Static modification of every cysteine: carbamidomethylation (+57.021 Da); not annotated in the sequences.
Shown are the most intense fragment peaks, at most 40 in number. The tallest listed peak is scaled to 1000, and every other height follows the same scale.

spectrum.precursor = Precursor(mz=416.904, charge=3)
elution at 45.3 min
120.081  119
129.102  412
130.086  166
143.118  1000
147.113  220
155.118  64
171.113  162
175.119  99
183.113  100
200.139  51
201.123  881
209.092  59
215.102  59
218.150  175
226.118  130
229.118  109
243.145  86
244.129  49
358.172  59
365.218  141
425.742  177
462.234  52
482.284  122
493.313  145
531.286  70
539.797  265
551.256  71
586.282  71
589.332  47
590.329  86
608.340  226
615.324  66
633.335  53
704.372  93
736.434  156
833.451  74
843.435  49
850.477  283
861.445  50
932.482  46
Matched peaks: 147.113: y1; 218.150: y2; 365.218: y3; 183.113: y3^2+; 493.313: y4; 608.340: y5; 736.434: y6; 850.477: y7; 425.742: y7^2+; 482.284: y8^2+; 539.797: y9^2+; 589.332: y10^2+; 171.113: b2; 129.102: y1-H2O; 130.086: y1-NH3; 200.139: y2-H2O; 201.123: y2-NH3; 590.329: y5-H2O; 833.451: y7-NH3; 531.286: y9-NH3^2+; 143.118: a2; 215.102: internal-VD; 229.118: internal-DI; 243.145: internal-NK; 244.129: internal-KD; 358.172: internal-NKD; 462.234: internal-DKFA; 120.081: imm. F
Call: AVDINKDKFAK [very strong]
Precursor neutral mass: 1247.690 Da; Order taken from the database: none

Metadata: The specimen is from Homo sapiens. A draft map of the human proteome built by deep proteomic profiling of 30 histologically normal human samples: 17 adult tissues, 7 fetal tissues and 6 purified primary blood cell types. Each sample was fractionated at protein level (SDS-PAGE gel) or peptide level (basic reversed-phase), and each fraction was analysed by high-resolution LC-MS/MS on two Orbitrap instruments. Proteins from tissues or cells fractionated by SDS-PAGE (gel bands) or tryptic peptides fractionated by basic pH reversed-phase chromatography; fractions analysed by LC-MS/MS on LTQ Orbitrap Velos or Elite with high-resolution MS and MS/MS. Sample conditions: clinical group: histologically normal; time: fetal; material: liver; extract: basic reversed-phase peptide fractionation; method: basic reversed-phase fractionation, LTQ Orbitrap Elite; fraction: 23. Precursors were fragmented using HCD.